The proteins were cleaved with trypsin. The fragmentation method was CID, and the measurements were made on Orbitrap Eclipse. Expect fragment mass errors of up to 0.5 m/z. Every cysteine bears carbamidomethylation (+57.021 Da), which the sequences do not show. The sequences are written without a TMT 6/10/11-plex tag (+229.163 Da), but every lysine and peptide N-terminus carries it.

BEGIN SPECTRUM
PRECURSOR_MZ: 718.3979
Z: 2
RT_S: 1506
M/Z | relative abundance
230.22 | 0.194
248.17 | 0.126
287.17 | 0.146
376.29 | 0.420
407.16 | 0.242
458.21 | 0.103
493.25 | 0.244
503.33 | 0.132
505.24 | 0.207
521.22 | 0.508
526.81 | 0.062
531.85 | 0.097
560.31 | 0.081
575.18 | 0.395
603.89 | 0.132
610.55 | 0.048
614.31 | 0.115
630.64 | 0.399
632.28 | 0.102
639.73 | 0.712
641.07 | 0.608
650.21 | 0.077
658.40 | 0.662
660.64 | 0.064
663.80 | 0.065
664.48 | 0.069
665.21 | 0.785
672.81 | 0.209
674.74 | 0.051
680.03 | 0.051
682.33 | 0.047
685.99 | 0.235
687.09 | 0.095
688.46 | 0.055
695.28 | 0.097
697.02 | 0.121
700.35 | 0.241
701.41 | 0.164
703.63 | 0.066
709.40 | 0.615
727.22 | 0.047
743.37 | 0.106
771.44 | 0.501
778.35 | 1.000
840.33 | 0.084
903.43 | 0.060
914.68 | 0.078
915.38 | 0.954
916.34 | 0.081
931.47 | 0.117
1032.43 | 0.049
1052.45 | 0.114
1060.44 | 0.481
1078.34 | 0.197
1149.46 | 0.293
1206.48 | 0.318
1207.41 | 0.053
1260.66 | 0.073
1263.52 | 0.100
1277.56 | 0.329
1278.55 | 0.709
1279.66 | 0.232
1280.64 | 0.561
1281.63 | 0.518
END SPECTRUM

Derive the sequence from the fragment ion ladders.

A precursor at m/z 718.3979 with charge 2+ means a neutral mass of 1434.781 Da.

The y ladder begins at 19.018 (water plus a proton) and is read from the C-terminus:
y1 376.29: +357.27 = K(+229.16)
y2 505.24: +128.95 = E
y3 665.21: +159.97 = C(+57.02)
y4 778.35: +113.14 = L/I
y5 915.38: +137.03 = H
y6 1052.45: +137.07 = H
y7 1149.46: +97.01 = P
What remains between the final y ion and the whole peptide (MH+)? 286.33 = G with the terminal +229.16

The b series is read from the N-terminus and starts from a proton (1.007):
b1 287.17: +286.16 = G with the terminal +229.16
b3 521.22: +234.05 = a gap, perhaps A + Y, or F + S, or H + P, or M(+15.99) + S
b4 658.40: +137.18 = H
b5 771.44: +113.04 = L/I
b6 931.47: +160.03 = C(+57.02)
b7 1060.44: +128.97 = E
Final b -> MH+ less water: 357.34 = K(+229.16)

The matching sequence is GPHHLCEK, which has a calculated mass of 1434.781 Da. The ladders do not distinguish L from I.

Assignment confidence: confident, 99%
Peak annotations:
b1	287.17
y1	376.29
y5^2	458.21
a3	493.25
b3-H2O	503.33
y2	505.24
b3	521.22
y6^2	526.81
y7^2	575.18
b4	658.40
y3	665.21
precursor-H2O^2	709.40
a5	743.37
b5	771.44
y4	778.35
a6	903.43
y5	915.38
y5 13C	916.34
b6	931.47
a7	1032.43
y6	1052.45
b7	1060.44
y7	1149.46